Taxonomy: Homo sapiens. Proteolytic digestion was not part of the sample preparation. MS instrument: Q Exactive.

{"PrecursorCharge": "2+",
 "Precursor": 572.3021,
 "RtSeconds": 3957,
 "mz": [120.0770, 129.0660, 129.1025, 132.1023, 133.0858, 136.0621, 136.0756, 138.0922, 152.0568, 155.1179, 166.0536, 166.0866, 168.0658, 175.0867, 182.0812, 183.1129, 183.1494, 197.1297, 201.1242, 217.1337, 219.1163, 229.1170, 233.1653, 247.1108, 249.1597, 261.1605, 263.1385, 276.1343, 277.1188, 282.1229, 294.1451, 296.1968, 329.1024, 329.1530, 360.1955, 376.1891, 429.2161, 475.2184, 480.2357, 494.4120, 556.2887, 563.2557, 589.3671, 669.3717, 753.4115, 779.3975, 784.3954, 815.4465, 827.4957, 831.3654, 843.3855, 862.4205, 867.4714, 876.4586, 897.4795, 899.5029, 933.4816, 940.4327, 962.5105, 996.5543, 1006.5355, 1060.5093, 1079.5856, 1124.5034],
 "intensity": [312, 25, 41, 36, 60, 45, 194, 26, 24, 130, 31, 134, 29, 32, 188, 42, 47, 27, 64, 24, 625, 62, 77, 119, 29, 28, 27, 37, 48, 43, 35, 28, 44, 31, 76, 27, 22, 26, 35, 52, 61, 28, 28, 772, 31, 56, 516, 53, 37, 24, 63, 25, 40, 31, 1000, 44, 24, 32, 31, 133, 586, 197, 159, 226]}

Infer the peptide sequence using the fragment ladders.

The precursor appears at m/z 572.3021 with charge 2+; its neutral mass is 1142.590 Da.

Stepping through the y ions from the C-terminus, beginning from water plus a proton (19.018):
y1 182.0812: +163.0634 = Y
y2 329.1530: +147.0718 = F
y4 556.2887: +227.1357 = possibly A + R, or L/I + N, or Q + V
y5 669.3717: +113.0830 = L/I
y6 784.3954: +115.0237 = D
y7 897.4795: +113.0841 = L/I
y8 996.5543: +99.0748 = V
Last y ion to whole peptide (MH+): 147.04 = M(+15.99)

b ladder as read from the N-terminus, with a proton (1.007) as the base:
b2 247.1108: +246.1035 = possibly M(+15.99) + V
b3 360.1955: +113.0847 = L/I
b4 475.2184: +115.0229 = D
b(n) 815.4465: +340.2281 = a gap (residues unknown)
b(n) 962.5105: +147.0640 = F
MH+ - H2O - last b ion: 163.08 = Y

That gives M[+15.9949]VLDL[gap 227.1357]FY; these steps do not settle the rest. Read L as L or I.

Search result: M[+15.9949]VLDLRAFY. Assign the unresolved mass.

RA accounts for the 227.1357 gap (calc. 227.138).
Total: 1142.579 Da calculated, 1142.590 Da from the precursor.

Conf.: 99%
Peak assignments: y(7)+ = 897.4795 | y(5)+ = 669.3717 | a(2)+ = 219.1163 | y(6)+ = 784.3954 | immonium Y = 136.0756 | y(1)+ = 182.0812 | y(8)+ = 996.5543 | b(2)+ = 247.1108 | b(3)+ = 360.1955 | internal LD-CO = 201.1242 | internal LD = 229.1170 | y(4)+ = 556.2887 | b(7)+ = 815.4465 | b(2)-CH4SO+ = 183.1129 | b(8)+ = 962.5105 | y(2)+ = 329.1530 | b(3)-CH4SO+ = 296.1968 | b(4)+ = 475.2184